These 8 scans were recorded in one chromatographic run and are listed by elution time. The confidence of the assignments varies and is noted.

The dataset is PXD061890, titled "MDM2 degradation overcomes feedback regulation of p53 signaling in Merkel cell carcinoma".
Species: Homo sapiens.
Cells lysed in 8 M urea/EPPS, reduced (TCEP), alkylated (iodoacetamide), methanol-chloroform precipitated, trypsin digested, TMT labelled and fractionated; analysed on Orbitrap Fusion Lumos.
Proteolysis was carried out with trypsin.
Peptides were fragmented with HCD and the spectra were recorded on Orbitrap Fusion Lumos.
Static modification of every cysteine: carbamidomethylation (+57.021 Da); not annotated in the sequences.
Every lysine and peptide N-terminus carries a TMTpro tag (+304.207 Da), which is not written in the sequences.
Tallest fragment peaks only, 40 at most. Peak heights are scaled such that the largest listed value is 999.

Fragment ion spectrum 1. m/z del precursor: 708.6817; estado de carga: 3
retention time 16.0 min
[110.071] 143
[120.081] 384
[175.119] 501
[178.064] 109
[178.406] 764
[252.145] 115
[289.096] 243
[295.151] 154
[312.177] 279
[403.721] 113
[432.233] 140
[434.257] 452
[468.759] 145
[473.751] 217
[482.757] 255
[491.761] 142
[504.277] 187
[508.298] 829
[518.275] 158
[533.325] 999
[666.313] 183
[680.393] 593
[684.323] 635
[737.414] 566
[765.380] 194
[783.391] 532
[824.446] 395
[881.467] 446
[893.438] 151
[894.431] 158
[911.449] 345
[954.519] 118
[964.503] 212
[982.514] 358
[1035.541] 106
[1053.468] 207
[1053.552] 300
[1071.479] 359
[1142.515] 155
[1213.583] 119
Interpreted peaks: 175.119 -> y1 +R, 312.177 -> y2 +H, 684.323 -> y5 +CP[Oxidation]V, 783.391 -> y6 +V, 911.449 -> y7 +Q, 1071.479 -> y8 +C, 1142.515 -> y9 +A, 434.257 -> b1 +E, 533.325 -> b2 +V, 680.393 -> b3 +F, 737.414 -> b4 +G, 824.446 -> b5 +S, 881.467 -> b6 +G, 982.514 -> b7 +T, 1053.552 -> b8 +A, 1213.583 -> b9 +C, 295.151 -> y2-17, 894.431 -> y7-17, 964.503 -> b7-18, 1035.541 -> b8-18, 954.519 -> a7, 289.096 -> internal CQ, 110.071 -> immonium H, 120.081 -> immonium F
Putative peptide: EVFGSGTACQVCP[Oxidation]VHR
Chance of being right: 0.70
Not ruled out: none

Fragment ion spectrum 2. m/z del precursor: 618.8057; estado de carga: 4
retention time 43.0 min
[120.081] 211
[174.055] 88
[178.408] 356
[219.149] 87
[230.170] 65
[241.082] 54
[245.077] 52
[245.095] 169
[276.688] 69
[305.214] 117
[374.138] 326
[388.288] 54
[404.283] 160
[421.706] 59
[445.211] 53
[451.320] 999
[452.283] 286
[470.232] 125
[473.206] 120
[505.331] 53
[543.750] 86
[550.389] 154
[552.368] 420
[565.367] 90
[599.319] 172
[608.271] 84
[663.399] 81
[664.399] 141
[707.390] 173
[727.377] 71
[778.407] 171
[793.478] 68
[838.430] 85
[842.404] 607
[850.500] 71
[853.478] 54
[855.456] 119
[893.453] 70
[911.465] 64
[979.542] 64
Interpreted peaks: 451.320 -> y1 +K, 552.368 -> y2 +T, 276.688 -> y2(2+), 911.465 -> y5 +DDE, 452.283 -> b1 +F, 599.319 -> b2 +M[Oxidation], 727.377 -> b3 +Q, 842.404 -> b4 +D, 663.399 -> y3-18, 893.453 -> y5-18, 778.407 -> b4-64, 245.077 -> internal DE, 120.081 -> immonium F, 305.214 -> intact tag, 664.399 -> y3-18 isotope
Putative peptide: FM[Oxidation]QDPMEIFVDDETK isolated at M+3
Chance of being right: 0.90
Not ruled out: none

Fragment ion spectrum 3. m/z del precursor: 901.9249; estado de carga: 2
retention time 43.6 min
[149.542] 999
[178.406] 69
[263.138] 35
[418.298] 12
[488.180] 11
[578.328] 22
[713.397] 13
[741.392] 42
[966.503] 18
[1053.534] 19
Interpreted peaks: 263.138 -> y2 +PF, 418.298 -> b1 +L, 578.328 -> b2 +C, 741.392 -> b3 +Y, 966.503 -> b5 +PQ, 1053.534 -> b6 +S, 713.397 -> a3
Putative peptide: LCYPQSPDM[Oxidation]QPF
Chance of being right: 0.90
Not ruled out: none

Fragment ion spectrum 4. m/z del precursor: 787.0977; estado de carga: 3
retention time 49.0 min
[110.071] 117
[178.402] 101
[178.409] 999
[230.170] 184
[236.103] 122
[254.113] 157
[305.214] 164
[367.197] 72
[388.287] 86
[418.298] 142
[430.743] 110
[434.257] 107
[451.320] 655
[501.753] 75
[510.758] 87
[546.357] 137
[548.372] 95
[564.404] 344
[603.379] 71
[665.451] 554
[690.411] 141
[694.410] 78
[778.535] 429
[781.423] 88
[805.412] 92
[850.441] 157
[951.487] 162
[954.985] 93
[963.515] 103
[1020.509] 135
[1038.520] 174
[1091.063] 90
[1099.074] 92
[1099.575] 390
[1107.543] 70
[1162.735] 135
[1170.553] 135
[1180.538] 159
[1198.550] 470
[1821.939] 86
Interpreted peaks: 451.320 -> y1 +K, 963.515 -> y14(2+), 434.257 -> b1 +E, 694.410 -> b3 +LF, 805.412 -> b11(2+), 954.985 -> b14(2+) +VAE, 781.423 -> precursor-17(3+), 110.071 -> immonium H, 305.214 -> intact tag
Putative peptide: ELFLTHGNLEEVAEK + a sodium ion in place of a proton (+21.982 Da) (site open)
Chance of being right: 0.30
Not ruled out: LRDMLLCTNMENLK (0.15)

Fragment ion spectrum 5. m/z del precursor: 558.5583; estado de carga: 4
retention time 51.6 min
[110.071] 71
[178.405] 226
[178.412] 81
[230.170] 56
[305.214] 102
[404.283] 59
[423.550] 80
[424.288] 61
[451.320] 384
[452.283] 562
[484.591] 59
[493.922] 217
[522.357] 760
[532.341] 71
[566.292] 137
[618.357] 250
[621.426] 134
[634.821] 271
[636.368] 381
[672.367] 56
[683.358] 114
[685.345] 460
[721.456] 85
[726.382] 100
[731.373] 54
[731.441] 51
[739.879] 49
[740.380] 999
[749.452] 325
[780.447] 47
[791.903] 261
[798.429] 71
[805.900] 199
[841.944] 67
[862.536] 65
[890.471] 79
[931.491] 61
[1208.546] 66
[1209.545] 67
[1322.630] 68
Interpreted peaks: 451.320 -> y1 +K, 522.357 -> y2 +A, 621.426 -> y3 +V, 566.292 -> y7(2+), 634.821 -> y8(2+) +H, 423.550 -> y8(3+), 685.345 -> y9(2+) +T, 798.429 -> y11(2+) +LL, 841.944 -> y12(2+) +S, 890.471 -> y13(2+) +P, 452.283 -> b1 +F, 636.368 -> b3 +PS, 749.452 -> b4 +L, 862.536 -> b5 +L, 683.358 -> b9(2+), 740.380 -> b10(2+) +N, 805.900 -> b11(2+) +M, 618.357 -> b3-18, 731.441 -> b4-18, 731.373 -> b10-18(2+), 424.288 -> a1, 721.456 -> a4, 110.071 -> immonium H, 305.214 -> intact tag
Putative peptide: FPSLLTHNENMVAK and a sodium ion in place of a proton (+21.982 Da), position not fixed by the fragments
Chance of being right: 0.90
Not ruled out: none

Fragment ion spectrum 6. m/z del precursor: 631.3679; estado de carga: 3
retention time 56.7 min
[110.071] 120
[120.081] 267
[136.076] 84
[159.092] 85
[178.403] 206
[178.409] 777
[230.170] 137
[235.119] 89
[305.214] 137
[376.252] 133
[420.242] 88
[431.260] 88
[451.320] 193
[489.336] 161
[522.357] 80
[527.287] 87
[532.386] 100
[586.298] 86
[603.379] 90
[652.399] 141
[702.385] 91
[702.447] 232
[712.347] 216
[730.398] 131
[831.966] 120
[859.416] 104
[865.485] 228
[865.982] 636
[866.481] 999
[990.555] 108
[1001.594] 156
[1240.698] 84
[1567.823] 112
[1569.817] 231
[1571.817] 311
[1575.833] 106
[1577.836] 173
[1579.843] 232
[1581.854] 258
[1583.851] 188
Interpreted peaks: 451.320 -> y1 +K, 522.357 -> y2 +A, 990.555 -> y6, 1240.698 -> y8 +HL, 702.385 -> y9(2+) +Y, 376.252 -> b1 +A, 489.336 -> b2 +I, 652.399 -> b3 +Y, 527.287 -> b6(2+) +HLE[Cation:Na], 110.071 -> immonium H, 120.081 -> immonium F, 136.076 -> immonium Y, 305.214 -> intact tag
Putative peptide: AIYHLEAFVAK + a sodium ion in place of a proton (+21.982 Da) (site open)
Chance of being right: 0.90
Not ruled out: none

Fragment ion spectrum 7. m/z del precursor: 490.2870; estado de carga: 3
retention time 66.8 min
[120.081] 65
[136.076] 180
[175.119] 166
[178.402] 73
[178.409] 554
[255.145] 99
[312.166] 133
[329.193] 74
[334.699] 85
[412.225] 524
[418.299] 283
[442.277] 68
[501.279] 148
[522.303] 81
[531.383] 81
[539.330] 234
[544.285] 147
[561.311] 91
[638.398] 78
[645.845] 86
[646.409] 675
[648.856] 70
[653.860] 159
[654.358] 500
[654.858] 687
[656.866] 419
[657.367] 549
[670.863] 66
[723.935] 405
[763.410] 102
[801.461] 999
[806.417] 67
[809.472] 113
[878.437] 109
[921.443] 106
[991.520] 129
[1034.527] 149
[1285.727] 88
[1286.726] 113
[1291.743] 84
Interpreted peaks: 175.119 -> y1 +R, 329.193 -> y3 +GP, 442.277 -> y4 +I, 539.330 -> y5 +P, 638.398 -> y6 +V, 801.461 -> y7 +Y, 418.299 -> b1 +L, 531.383 -> b2 +L, 255.145 -> y2-17, 312.166 -> y3-17, 522.303 -> y5-17, 921.443 -> y8-17, 1034.527 -> y9-17, 136.076 -> immonium Y
Putative peptide: LLDYVPIGPR with a sodium ion in place of a proton (+21.982 Da) (unlocalised)
Chance of being right: 0.90
Not ruled out: none

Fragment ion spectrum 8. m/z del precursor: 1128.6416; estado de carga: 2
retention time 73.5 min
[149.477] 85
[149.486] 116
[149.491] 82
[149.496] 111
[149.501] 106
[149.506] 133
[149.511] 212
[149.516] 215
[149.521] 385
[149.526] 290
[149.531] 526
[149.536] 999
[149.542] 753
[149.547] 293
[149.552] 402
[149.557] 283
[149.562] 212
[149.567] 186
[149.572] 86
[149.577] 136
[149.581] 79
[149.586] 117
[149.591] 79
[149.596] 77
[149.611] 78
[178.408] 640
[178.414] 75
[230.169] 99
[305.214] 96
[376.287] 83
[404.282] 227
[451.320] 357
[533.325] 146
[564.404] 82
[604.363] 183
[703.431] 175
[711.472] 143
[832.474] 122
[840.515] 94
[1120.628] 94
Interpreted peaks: 451.320 -> y1 +K, 564.404 -> y2 +L, 711.472 -> y3 +F, 840.515 -> y4 +E, 404.282 -> b1 +V, 533.325 -> b2 +E, 604.363 -> b3 +A, 703.431 -> b4 +V, 832.474 -> b5 +E, 376.287 -> a1, 305.214 -> intact tag
Putative peptide: VEAVEQNTLQEFLK
Chance of being right: 0.99
Not ruled out: none